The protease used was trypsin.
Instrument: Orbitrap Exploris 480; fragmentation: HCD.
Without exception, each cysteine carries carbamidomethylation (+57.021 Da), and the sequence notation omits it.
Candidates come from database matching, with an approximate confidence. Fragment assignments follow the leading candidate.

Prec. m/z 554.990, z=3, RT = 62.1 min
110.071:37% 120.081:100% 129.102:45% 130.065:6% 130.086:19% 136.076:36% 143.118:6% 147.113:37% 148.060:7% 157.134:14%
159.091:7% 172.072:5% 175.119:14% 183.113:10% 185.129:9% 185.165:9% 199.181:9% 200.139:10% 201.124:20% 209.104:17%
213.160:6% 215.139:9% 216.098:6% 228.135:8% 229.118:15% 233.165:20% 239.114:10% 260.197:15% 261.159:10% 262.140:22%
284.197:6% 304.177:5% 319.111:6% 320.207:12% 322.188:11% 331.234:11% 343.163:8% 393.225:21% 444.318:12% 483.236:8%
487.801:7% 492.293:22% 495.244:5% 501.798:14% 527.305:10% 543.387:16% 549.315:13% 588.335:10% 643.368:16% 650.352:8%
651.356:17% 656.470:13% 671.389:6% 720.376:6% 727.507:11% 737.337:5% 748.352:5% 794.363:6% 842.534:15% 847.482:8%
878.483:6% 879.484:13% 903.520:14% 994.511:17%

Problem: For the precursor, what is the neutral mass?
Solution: It is 1661.948 Da, since (m/z − 1.00728) × 3 gives that value.

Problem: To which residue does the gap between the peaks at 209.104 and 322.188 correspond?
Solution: The match is leucine or isoleucine (L/I): gap 113.084, residue mass 113.084.

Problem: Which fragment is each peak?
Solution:
ion	m/z
y_1 +K	147.113
y_2 +L	260.197
y_3 +A	331.234
y_4 +I	444.318
y_5 +V	543.387
y_6 +L	656.470
y_7 +A	727.507
y_8 +D	842.534
y_14^2	671.389
b_2 +HA	209.104
b_3 +I	322.188
b_4 +A	393.225
b_5 +V	492.293
b_6 +G	549.315
b_8 +NG	720.376
y_1-H2O	129.102
y_1-NH3	130.086
b_3-H2O	304.177
b_11-H2O^2	495.244
internal-AVG	228.135
internal-IAV	284.197
Imm-H	110.071

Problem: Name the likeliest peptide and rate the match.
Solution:
#1 HAIAVGNGTDALVIALK, very high

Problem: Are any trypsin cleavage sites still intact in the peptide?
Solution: Missed cleavages: none.

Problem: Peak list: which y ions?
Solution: y1, y2, y3, y4, y5, y6, y7, y8 and y14.

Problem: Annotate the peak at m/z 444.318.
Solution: The m/z 444.318 peak is y_4, meaning the last 4 residues (IALK), charge 1+.

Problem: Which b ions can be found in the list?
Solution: b2, b3, b4, b5, b6 and b8.